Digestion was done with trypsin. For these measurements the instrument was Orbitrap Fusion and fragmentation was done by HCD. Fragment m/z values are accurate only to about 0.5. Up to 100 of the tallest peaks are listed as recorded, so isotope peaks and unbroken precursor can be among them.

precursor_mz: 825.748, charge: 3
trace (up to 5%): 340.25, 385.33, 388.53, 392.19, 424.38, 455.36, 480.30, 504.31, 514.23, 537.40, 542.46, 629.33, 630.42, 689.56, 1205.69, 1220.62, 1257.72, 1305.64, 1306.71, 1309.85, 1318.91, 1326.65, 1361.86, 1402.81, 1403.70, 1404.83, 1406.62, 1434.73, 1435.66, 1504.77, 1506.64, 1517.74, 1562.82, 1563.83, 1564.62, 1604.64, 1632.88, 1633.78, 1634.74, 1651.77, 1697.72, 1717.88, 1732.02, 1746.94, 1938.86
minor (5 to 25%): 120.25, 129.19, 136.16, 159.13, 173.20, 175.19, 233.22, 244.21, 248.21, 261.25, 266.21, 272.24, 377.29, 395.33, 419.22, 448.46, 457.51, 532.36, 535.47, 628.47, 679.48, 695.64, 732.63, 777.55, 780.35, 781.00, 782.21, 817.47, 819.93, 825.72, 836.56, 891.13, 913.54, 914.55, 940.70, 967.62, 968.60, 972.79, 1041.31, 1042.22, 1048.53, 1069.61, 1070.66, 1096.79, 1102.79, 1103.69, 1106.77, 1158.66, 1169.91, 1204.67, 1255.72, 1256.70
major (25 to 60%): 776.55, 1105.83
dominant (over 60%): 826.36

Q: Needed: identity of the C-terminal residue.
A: Arginine (R).

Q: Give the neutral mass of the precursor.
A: 2474.222 Da, where the mass equals 3 times (m/z − 1.00728).

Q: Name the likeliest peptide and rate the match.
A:
1) HKEFTSIDDFWGVHPFFIPR - very high

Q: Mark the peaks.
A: 120.25 = F immonium, 159.13 = W immonium, 175.19 = y1, 248.21 = b2-18, 266.21 = b2, 272.24 = y2, 340.25 = y5^2, 377.29 = b3-18, 385.33 = y3, 395.33 = b3, 457.51 = y7^2, 532.36 = y4, 535.47 = y9^2, 537.40 = b9^2, 542.46 = b4, 628.47 = y10^2, 679.48 = y5, 732.63 = b12^2, 776.55 = y6, 777.55 = y6+i, 780.35 = y19^3, 819.93 = prec-18^3, 913.54 = y7, 914.55 = y7+i, 967.62 = y16^2, 972.79 = b16^2, 1041.31 = y17^2, 1069.61 = y9, 1070.66 = y9+i, 1096.79 = y18-18^2, 1102.79 = b18^2, 1105.83 = y18^2, 1169.91 = y19^2, 1220.62 = b10, 1255.72 = y10, 1256.70 = y10+i, 1402.81 = y11, 1406.62 = b11, 1517.74 = y12, 1562.82 = b13, 1563.83 = b13+i, 1632.88 = y13

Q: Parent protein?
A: Midasin (Mdn1, A2ANY6), residues 1689 to 1708.